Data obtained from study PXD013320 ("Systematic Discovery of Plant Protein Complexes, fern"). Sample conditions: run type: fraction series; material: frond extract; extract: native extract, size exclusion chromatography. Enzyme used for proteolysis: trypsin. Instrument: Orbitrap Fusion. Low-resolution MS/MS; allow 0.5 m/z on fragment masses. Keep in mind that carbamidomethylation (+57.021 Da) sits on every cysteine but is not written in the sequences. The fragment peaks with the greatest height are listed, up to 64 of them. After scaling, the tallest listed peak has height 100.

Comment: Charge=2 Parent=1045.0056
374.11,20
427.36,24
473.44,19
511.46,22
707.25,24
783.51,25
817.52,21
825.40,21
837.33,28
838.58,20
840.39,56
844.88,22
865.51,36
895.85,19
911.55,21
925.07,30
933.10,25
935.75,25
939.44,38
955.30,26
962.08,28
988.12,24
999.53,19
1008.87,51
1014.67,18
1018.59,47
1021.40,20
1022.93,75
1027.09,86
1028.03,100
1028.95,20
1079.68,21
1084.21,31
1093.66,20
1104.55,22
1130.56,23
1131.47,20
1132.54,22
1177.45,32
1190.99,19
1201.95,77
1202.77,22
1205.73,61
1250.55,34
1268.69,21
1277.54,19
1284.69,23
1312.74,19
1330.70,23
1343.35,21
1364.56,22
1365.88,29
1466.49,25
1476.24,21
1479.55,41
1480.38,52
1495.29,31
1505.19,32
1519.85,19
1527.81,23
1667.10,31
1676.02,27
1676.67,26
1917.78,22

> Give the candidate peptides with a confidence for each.
* GIAGDPVDYYVVGDFFAAGR [0.99]

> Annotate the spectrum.
ion	m/z
y4	374.11
b8-H2O	707.25
y7	783.51
y15 2+	838.58
y8	840.39
y16 2+	895.85
y9	939.44
b11-H2O	1132.54
y12	1364.56
y13	1479.55
y15	1676.02